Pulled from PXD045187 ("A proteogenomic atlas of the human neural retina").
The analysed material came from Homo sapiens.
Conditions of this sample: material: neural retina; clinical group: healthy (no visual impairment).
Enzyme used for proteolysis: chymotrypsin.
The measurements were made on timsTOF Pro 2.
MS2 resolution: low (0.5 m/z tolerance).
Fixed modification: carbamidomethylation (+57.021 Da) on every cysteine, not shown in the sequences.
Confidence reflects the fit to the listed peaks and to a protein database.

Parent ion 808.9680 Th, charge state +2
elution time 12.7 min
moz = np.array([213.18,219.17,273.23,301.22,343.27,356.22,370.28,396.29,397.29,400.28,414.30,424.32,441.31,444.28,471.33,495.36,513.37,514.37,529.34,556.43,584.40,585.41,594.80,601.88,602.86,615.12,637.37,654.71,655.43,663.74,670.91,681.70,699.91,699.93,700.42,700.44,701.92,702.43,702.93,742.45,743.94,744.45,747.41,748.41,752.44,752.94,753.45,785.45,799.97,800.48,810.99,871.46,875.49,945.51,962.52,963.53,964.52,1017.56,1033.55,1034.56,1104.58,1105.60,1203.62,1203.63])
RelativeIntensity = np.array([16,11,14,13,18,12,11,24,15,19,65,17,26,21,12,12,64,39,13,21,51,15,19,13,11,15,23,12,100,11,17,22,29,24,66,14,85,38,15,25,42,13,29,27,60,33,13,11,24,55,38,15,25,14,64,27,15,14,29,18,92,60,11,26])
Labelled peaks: 219.17 -> y2 +SL; 747.41 -> y7; 875.49 -> y8 +K; 962.52 -> y9 +S; 1033.55 -> y10 +A; 1104.58 -> y11 +A; 1203.63 -> y12 +V; 701.92 -> y14++ +KA; 752.44 -> y15++ +T; 343.27 -> b3 +ITK; 414.30 -> b4 +A; 513.37 -> b5 +V; 584.40 -> b6 +A; 655.43 -> b7 +A; 742.45 -> b8 +S; 444.28 -> y5-H2O; 945.51 -> y9-NH3; 396.29 -> b4-H2O; 495.36 -> b5-H2O; 637.37 -> b7-H2O; 556.43 -> a6; 799.97 -> p-H2O++; 585.41 -> b6 13C; 963.53 -> y9 13C; 1034.56 -> y10 13C; 1105.60 -> y11 13C
ID: ITKAVAASKERSGVSL
Posterior probability: 0.99
Competing matches: none close
PTMs: none
Monoisotopic mass: 1615.9257 Da
Neutral mass: 1615.921 Da